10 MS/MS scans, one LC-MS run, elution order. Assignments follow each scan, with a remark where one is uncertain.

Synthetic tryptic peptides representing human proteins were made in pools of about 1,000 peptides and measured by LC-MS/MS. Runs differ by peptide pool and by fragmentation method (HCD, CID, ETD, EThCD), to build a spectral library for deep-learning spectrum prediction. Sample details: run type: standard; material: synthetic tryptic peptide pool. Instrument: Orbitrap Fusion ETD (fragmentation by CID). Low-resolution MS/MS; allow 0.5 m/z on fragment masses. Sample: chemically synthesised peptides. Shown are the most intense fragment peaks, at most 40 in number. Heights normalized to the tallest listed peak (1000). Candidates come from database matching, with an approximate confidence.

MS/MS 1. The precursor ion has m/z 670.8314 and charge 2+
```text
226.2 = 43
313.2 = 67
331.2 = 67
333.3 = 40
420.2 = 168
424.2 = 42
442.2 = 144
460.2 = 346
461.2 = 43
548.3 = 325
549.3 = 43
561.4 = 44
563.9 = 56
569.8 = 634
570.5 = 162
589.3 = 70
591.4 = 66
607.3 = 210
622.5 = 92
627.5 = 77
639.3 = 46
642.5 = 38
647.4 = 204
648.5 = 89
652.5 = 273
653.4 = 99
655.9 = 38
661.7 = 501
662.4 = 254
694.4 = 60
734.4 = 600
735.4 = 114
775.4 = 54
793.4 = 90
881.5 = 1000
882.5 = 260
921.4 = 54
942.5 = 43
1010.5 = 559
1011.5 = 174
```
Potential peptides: {"SDKEFSVQSSAR": "very strong"}
Mass error: +8.5 ppm
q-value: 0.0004
Peaks accounted for:
m/z 313.2: b3-H2O
m/z 331.2: b3
m/z 333.3: y3
m/z 420.2: y4
m/z 442.2: b4-H2O
m/z 460.2: b4
m/z 461.2: b4 iso1
m/z 548.3: y5
m/z 549.3: y5 iso1
m/z 569.8: y10 2+
m/z 589.3: b5-H2O
m/z 607.3: b5
m/z 627.5: y11 2+
m/z 647.4: y6
m/z 648.5: y6 iso1
m/z 661.7: precursor-H2O 2+
m/z 694.4: b6
m/z 734.4: y7
m/z 735.4: y7 iso1
m/z 775.4: b7-H2O
m/z 793.4: b7
m/z 881.5: y8
m/z 882.5: y8 iso1
m/z 921.4: b8
m/z 1010.5: y9
m/z 1011.5: y9 iso1

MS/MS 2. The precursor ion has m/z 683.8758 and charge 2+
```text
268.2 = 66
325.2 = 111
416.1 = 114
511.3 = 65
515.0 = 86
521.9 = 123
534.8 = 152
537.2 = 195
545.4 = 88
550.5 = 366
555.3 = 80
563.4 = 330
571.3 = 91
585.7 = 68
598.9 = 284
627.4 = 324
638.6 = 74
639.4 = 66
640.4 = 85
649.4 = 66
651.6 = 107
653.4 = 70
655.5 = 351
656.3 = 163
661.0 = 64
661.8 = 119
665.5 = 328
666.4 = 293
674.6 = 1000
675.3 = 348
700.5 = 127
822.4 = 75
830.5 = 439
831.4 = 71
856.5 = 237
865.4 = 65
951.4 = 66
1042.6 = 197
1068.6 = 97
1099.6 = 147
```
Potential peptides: {"[Delta:H(2)C(2)]-LGAGPDGVEEIKR": "weak"}
Peaks accounted for:
m/z 268.2: b3
m/z 325.2: b4
m/z 416.1: y3 or y7 2+
m/z 521.9: y9 2+
m/z 537.2: b6
m/z 545.4: y4
m/z 550.5: y10 2+
m/z 585.7: y11 2+
m/z 674.6: precursor-H2O 2+
m/z 822.4: b9
m/z 830.5: y7
m/z 831.4: y7 iso1
m/z 951.4: b10
m/z 1042.6: y9
m/z 1099.6: y10

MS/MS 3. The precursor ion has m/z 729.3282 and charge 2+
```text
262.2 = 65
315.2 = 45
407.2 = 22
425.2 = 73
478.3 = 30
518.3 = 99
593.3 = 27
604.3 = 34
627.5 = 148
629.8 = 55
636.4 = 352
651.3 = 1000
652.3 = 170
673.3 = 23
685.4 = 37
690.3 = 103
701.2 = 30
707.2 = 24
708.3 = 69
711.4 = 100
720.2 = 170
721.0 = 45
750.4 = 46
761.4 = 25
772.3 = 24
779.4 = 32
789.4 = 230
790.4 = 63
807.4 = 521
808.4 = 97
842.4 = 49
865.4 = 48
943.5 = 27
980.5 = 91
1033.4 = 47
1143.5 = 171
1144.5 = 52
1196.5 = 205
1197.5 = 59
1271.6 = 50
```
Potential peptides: {"SVQYDDVPEYKD": "very strong"}
Mass error: +4.1 ppm
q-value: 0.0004
Peaks accounted for:
m/z 262.2: y2
m/z 315.2: b3
m/z 407.2: y3-H2O
m/z 425.2: y3
m/z 478.3: b4
m/z 593.3: b5
m/z 627.5: y10-H2O 2+
m/z 636.4: y10 2+
m/z 651.3: y5
m/z 652.3: y5 iso1
m/z 690.3: b6-H2O
m/z 708.3: b6
m/z 720.2: precursor-H2O 2+
m/z 750.4: y6
m/z 779.4: a7
m/z 789.4: b7-H2O
m/z 807.4: b7
m/z 808.4: b7 iso1
m/z 865.4: y7
m/z 980.5: y8
m/z 1033.4: b9
m/z 1143.5: y9
m/z 1144.5: y9 iso1
m/z 1196.5: b10
m/z 1197.5: b10 iso1
m/z 1271.6: y10

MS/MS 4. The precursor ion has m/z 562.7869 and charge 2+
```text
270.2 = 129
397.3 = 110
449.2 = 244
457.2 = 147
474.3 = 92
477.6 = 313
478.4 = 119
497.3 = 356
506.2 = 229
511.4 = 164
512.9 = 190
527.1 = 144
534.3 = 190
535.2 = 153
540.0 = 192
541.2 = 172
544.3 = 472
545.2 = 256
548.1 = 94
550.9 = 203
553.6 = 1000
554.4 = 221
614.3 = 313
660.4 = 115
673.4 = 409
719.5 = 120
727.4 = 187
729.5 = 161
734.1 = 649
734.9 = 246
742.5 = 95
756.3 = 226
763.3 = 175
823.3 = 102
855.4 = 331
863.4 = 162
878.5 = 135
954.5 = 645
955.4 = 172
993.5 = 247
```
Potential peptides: {"AVVVHAGEDDL": "very strong"}
Mass error: +7.4 ppm
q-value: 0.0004
Peaks accounted for:
m/z 270.2: b3
m/z 477.6: y9 2+
m/z 497.3: b10 2+
m/z 506.2: b5
m/z 548.1: y5
m/z 553.6: precursor-H2O 2+
m/z 756.3: y7
m/z 763.3: b8
m/z 855.4: y8
m/z 878.5: b9
m/z 954.5: y9
m/z 955.4: y9 iso1
m/z 993.5: b10

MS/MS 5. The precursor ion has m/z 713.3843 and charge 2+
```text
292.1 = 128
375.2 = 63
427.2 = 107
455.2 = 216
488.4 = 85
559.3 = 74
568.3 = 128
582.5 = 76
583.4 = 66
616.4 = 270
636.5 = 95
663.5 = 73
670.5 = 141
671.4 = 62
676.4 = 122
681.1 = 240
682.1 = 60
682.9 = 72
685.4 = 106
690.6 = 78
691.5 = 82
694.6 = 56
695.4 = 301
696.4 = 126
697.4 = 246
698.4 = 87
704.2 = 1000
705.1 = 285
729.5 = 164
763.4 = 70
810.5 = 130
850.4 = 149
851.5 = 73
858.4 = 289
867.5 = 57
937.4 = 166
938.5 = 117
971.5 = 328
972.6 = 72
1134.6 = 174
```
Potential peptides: {"[Delta:H(2)C(2)]-AGHYLELGAEIAR": "strong"}
Mass error: +9.0 ppm
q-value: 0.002
Peaks accounted for:
m/z 292.1: b3
m/z 427.2: a4
m/z 455.2: b4
m/z 488.4: y4
m/z 559.3: y5
m/z 568.3: b5
m/z 616.4: y6
m/z 636.5: y11 2+
m/z 697.4: b6
m/z 698.4: b6 iso1
m/z 704.2: precursor-H2O 2+
m/z 729.5: y7
m/z 810.5: b7
m/z 858.4: y8
m/z 867.5: b8
m/z 971.5: y9
m/z 972.6: y9 iso1
m/z 1134.6: y10

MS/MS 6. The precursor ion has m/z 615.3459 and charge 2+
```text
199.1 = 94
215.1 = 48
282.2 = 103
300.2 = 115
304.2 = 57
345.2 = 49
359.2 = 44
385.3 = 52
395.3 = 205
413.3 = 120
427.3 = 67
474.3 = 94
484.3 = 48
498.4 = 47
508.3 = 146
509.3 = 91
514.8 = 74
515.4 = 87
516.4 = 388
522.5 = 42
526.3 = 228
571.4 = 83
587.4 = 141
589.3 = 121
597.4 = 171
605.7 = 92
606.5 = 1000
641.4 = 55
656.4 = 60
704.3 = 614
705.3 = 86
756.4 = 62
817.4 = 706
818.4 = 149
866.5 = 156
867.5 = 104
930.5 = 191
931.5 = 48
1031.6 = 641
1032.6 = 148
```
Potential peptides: {"VVTILDDGIER": "very strong"}
Mass error: +8.9 ppm
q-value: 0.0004
Peaks accounted for:
m/z 199.1: b2
m/z 282.2: b3-H2O
m/z 300.2: b3
m/z 304.2: y2
m/z 385.3: a4
m/z 395.3: b4-H2O
m/z 413.3: b4
m/z 474.3: y4
m/z 498.4: a5
m/z 508.3: b5-H2O
m/z 516.4: y9 2+
m/z 526.3: b5
m/z 589.3: y5
m/z 606.5: precursor-H2O 2+
m/z 641.4: b6
m/z 704.3: y6
m/z 705.3: y6 iso1
m/z 756.4: b7
m/z 817.4: y7
m/z 818.4: y7 iso1
m/z 930.5: y8
m/z 931.5: y8 iso1
m/z 1031.6: y9
m/z 1032.6: y9 iso1

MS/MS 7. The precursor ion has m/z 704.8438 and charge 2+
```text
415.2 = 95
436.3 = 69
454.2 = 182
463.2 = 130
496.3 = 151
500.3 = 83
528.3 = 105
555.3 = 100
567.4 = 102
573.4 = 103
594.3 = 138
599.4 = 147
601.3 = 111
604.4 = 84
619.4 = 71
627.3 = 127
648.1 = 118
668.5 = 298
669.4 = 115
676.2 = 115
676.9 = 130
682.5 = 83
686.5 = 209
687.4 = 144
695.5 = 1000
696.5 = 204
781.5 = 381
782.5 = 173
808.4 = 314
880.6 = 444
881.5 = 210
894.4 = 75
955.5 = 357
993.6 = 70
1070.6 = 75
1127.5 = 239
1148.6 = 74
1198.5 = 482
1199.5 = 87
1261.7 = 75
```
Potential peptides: {"PLAGDFITMQC[Carbamidomethyl]R": "very strong"}
Mass error: +6.5 ppm
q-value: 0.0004
Peaks accounted for:
m/z 436.3: b5-H2O
m/z 454.2: b5
m/z 463.2: y3
m/z 555.3: y9-H2O 2+
m/z 594.3: y4
m/z 601.3: b6
m/z 808.4: y6
m/z 955.5: y7
m/z 1070.6: y8
m/z 1127.5: y9
m/z 1198.5: y10
m/z 1199.5: y10 iso1

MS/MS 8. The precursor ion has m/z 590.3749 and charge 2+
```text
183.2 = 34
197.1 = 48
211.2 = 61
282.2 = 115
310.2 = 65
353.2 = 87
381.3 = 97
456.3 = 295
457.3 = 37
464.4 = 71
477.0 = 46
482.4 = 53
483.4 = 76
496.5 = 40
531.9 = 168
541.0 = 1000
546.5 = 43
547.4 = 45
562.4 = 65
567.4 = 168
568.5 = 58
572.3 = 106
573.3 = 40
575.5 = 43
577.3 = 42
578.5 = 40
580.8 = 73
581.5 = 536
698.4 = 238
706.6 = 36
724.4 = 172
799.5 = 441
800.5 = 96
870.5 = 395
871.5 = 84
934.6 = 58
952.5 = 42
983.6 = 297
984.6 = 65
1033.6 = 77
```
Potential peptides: {"VPLATLEPLVK": "very strong"}
Mass error: +6.6 ppm
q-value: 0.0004
Peaks accounted for:
m/z 197.1: b2
m/z 282.2: a3
m/z 310.2: b3
m/z 353.2: a4
m/z 381.3: b4
m/z 456.3: y4
m/z 457.3: y4 iso1
m/z 464.4: b5-H2O
m/z 482.4: b5
m/z 531.9: y10-H2O 2+
m/z 541.0: y10 2+
m/z 567.4: y5-H2O or a6
m/z 577.3: b6-H2O
m/z 581.5: precursor-H2O 2+
m/z 698.4: y6
m/z 724.4: b7
m/z 799.5: y7
m/z 800.5: y7 iso1
m/z 870.5: y8
m/z 871.5: y8 iso1
m/z 934.6: b9
m/z 983.6: y9
m/z 984.6: y9 iso1
m/z 1033.6: b10

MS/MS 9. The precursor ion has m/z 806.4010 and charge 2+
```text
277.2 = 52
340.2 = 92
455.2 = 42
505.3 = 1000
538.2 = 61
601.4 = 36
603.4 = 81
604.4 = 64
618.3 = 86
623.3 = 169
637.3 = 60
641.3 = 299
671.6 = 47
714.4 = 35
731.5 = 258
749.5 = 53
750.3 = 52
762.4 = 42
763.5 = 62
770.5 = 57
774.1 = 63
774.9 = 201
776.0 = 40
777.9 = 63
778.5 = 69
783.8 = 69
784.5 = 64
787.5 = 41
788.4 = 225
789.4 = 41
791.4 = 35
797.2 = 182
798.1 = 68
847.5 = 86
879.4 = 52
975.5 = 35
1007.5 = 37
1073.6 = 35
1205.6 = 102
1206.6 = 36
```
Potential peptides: {"VYVELQ[Deamidated]ELVM[Oxidation]DEK": "weak", "VYVELQELVM[Oxidation]DEK with an M+1 precursor": "very weak"}
Deamidation and a 13C precursor both add about 1 Da.
Peaks accounted for for the leading candidate:
m/z 538.2: y4
m/z 637.3: y5
m/z 797.2: precursor-H2O 2+
m/z 879.4: y7
m/z 975.5: b8

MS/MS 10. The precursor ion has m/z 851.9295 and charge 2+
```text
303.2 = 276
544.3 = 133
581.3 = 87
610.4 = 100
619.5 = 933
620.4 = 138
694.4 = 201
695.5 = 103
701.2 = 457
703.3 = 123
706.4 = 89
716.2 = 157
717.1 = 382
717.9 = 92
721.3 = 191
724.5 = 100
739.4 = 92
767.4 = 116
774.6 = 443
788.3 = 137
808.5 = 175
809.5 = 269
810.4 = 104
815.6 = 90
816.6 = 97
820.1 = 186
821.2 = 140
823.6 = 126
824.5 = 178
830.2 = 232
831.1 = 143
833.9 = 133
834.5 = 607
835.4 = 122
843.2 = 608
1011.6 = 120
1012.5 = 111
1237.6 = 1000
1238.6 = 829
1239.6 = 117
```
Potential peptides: {"[Acetyl]-IFYPETTDIYDRK": "strong"}
Mass error: +11.4 ppm
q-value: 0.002
Peaks accounted for:
m/z 303.2: b2 or y2
m/z 581.3: y4
m/z 610.4: y10-H2O 2+
m/z 619.5: y10 2+
m/z 694.4: y5
m/z 695.5: y5 iso1
m/z 701.2: y11 2+
m/z 774.6: y12 2+
m/z 809.5: y6
m/z 810.4: y6 iso1
m/z 843.2: precursor-H2O 2+
m/z 1011.6: y8
m/z 1237.6: y10
m/z 1238.6: y10 iso1